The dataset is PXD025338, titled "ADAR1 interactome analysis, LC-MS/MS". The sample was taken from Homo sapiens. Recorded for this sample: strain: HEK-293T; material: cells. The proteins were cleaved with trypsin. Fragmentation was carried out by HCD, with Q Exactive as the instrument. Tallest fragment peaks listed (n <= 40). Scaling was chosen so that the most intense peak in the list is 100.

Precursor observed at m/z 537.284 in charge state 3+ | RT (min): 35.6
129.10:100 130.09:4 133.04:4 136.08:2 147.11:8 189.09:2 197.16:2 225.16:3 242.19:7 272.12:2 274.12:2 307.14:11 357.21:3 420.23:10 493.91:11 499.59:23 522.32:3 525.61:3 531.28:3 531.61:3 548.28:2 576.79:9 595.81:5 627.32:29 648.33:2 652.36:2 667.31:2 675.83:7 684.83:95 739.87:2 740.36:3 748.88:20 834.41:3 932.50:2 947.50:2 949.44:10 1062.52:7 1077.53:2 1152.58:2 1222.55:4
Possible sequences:
* LKDTGYQRLDLC(cam)K | 99%
Mods: carbamidomethylation on C12 | Molecular formula: C69H116N20O22S | Calculated monoisotopic mass: 1608.8294 Da | Intensity explained: 87% | Observed mass: 1608.830 Da | Residues whose order the peaks leave open: Q7-R8, L9-D10
Fragment ions:
129.10 → y1-H2O+
684.83 → y11++
627.32 → y10++
499.59 → y12+++
748.88 → y12++
307.14 → y2+
420.23 → y3+
576.79 → y9++
147.11 → y1+
242.19 → b2+
675.83 → y11-H2O++
595.81 → b10++
133.04 → Imm-C(cam)
130.09 → y1-NH3+
357.21 → b3+
225.16 → b2-NH3+
531.28 → parent-H2O+++
531.61 → parent-NH3+++
740.36 → y12-NH3++
136.08 → Imm-Y
652.36 → b11++
1152.58 → y9+
548.28 → y8++
932.50 → y7+
739.87 → y12-H2O++
648.33 → y5+
274.12 → int LC(cam)